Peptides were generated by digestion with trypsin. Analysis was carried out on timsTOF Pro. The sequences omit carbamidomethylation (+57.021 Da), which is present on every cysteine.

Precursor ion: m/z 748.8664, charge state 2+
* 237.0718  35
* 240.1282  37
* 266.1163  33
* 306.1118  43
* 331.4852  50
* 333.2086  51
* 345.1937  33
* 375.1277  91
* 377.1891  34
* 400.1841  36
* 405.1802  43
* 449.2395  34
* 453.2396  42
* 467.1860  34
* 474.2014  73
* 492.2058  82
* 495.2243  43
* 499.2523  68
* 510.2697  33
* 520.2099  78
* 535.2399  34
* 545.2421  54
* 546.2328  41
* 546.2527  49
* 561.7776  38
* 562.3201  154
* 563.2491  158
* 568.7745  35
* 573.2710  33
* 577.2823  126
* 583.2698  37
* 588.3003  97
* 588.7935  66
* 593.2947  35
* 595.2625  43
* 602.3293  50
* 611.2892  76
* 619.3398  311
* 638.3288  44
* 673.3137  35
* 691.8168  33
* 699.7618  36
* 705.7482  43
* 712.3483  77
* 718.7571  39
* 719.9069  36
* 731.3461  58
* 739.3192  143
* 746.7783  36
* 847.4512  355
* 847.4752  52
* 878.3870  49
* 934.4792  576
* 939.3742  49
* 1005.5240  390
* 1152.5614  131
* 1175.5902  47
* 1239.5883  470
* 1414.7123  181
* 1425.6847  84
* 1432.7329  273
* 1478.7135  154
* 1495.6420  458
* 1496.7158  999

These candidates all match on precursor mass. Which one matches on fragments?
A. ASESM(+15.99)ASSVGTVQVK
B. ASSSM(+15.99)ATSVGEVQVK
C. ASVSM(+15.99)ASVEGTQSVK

Selected: C, ASVSM(+15.99)ASVEGTQSVK. Matched b and y fragment ions: 1 for A, 1 for B and 12 for C.

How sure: high, 99%
What each peak is: 333.2086 y3, 562.3201 y5, 619.3398 y6, 847.4512 y8, 934.4792 y9, 1005.5240 y10, 1152.5614 y11, 1239.5883 y12, 1425.6847 y14, 492.2058 b5, 563.2491 b6, 878.3870 b9, 1175.5902 y12-CH4SO, 611.2892 y12-H2O++, 474.2014 b5-H2O, 499.2523 b6-CH4SO, 545.2421 b6-H2O, 731.3461 b8-H2O, 1496.7158 prec, 306.1118 int. SM(+15.99)A, 405.1802 int. VSM(+15.99)A